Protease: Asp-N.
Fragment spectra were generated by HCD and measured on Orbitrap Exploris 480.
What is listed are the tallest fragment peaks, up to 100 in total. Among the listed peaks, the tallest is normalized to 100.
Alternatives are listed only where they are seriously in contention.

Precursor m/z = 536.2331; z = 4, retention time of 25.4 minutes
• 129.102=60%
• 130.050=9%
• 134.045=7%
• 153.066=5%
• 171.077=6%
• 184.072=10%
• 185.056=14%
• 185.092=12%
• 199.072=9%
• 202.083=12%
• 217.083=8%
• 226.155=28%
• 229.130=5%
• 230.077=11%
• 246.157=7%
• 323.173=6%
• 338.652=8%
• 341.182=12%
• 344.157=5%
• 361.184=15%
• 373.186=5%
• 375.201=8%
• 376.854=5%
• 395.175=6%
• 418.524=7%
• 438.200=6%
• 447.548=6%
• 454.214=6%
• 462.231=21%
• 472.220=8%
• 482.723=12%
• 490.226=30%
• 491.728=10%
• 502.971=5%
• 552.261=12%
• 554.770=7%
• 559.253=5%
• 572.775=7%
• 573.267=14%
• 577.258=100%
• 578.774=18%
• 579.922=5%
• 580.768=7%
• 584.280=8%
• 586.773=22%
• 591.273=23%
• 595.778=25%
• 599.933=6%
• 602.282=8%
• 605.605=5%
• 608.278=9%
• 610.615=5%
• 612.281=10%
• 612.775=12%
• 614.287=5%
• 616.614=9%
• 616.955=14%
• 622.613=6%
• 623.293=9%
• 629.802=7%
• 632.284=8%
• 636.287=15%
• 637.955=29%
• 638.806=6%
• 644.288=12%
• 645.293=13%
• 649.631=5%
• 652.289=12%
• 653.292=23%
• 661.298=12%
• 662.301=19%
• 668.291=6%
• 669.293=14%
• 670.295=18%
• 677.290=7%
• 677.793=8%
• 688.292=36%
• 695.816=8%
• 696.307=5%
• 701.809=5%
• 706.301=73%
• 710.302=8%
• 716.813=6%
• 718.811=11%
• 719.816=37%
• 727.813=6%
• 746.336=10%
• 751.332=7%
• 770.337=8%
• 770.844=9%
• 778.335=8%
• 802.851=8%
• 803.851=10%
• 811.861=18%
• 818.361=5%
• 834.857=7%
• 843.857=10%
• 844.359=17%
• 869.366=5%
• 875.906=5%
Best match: DPKMSETERQSM[+15.9949]ESERAD
P(correct): 0.95
Modifications: oxidation on M12 | Formula: C82H136N26O37S2 | Observed mass: 2140.903 Da | Termini: one end was not made by the enzyme
Ion assignments: y1 +D 134.045, y3 +RA 361.184, y4 +E 490.226, y5 +S 577.258, y6 +E 706.301, y11^2+ 677.290, y12^2+ +T 727.813, b3 +DPK 341.182, b4 +M 472.220, b5 +S 559.253, b6 +E 688.292, b7^2+ +T 395.175, b11^2+ 645.293, b12^2+ +M[+15.9949] 718.811, b17^3+ 670.295, y3-NH3 344.157, y12-CH4SO^2+ 695.816, b3-H2O 323.173, b4-H2O 454.214, b11-H2O^2+ 636.287, b12-NH3^2+ 710.302, a2 185.092, int(PKMSE) 573.267, y11^2+ 13C 677.793